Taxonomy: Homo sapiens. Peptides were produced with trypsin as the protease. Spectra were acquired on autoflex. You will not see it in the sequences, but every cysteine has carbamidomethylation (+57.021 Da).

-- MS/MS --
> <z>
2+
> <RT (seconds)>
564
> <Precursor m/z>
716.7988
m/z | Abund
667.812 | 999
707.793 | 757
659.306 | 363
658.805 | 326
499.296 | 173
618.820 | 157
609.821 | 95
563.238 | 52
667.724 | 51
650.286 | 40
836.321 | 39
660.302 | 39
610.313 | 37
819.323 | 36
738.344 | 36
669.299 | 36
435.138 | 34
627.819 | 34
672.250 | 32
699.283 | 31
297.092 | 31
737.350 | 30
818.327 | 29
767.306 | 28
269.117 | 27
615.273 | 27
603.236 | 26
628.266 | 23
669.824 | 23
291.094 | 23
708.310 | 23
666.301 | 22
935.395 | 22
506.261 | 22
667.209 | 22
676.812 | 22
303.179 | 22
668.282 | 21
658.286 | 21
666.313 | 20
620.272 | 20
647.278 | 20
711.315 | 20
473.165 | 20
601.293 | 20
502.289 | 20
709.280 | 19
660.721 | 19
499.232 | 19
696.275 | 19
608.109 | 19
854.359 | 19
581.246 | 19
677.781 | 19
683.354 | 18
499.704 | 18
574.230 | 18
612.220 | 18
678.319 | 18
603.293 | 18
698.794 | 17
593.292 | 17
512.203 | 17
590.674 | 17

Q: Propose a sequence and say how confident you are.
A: ERS[Phospho]KDAS[Phospho]PINR - high, 99%

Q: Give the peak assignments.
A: 435.138 b3-H2O, 499.296 y4, 563.238 b4-H2O, 574.230 y9(2+), 581.246 b4, 603.293 y10-H3PO4(2+), 666.301 y5, 667.812 precursor-H3PO4(2+), 668.282 a5, 696.275 b5, 707.793 precursor-H2O(2+), 767.306 b6, 836.321 b7-H3PO4

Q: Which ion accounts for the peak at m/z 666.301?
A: That peak, m/z 666.301, is y5: the last 5 residues (SPINR), charge 1+.